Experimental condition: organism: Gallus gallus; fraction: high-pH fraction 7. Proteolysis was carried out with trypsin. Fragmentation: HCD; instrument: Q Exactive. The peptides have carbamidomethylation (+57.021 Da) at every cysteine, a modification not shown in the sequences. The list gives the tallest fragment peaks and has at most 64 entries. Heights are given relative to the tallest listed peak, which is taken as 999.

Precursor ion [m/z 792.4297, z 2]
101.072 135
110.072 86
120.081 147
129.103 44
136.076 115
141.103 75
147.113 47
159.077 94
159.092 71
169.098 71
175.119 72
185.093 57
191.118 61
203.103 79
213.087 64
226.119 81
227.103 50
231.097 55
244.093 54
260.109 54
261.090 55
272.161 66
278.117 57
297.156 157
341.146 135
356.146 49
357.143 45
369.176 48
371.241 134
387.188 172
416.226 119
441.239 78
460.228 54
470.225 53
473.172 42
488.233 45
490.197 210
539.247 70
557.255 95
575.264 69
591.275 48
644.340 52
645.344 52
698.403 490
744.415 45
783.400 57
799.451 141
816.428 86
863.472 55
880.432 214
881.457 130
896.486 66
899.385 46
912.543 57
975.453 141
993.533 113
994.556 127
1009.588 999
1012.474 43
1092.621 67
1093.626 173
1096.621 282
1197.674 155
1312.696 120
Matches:
- TGLDTSPLTPVMPVR - 0.99
Molecular formula: C69H118N18O22S | Calculated monoisotopic mass: 1582.8389 Da | Precursor mass error: +3.8 ppm | Taxon: Gallus gallus | Measured neutral mass: 1582.845 Da | Residues the ladder does not order: T1-G2, P10-M12, P13-V14
Assignments:
175.119 → y1
371.241 → y3
698.403 → y6
799.451 → y7
912.543 → y8
1009.588 → y9
1096.621 → y10
1197.674 → y11
1312.696 → y12
159.077 → b2
272.161 → b3
387.188 → b4
488.233 → b5
575.264 → b6
369.176 → b4-H2O
470.225 → b5-H2O
557.255 → b6-H2O
185.093 → internal-SP